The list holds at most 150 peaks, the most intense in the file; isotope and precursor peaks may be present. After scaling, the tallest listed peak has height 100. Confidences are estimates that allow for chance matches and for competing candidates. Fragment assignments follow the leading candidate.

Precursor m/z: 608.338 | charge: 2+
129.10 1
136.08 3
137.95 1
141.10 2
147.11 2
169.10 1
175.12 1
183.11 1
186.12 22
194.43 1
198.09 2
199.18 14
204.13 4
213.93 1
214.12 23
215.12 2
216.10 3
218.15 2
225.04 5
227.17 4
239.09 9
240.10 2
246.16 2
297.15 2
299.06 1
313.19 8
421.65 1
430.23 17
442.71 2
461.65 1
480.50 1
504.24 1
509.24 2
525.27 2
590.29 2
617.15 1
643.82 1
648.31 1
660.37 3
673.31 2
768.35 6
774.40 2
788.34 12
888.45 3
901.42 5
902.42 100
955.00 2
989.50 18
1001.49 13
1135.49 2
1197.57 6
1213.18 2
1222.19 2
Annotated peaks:
y1	147.11
y2	218.15
y6	660.37
y7	774.40
y8	888.45
y9	989.50
b2	227.17
y1-H2O	129.10
a2	199.18
Putative peptide: LLTNNTQNVAK (prob. 0.90)
Mods: none | Elemental formula: C51H90N16O18 | Bond coverage: 6 of 10 | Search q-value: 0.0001 | Order not shown by the fragments: T6-V9

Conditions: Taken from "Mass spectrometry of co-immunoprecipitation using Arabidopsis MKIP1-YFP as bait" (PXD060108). The sample under study is from Arabidopsis thaliana. Protease used: trypsin. Data acquired on Q Exactive. Fragment m/z values are singly charged equivalents where a charge could be assigned, and as recorded otherwise.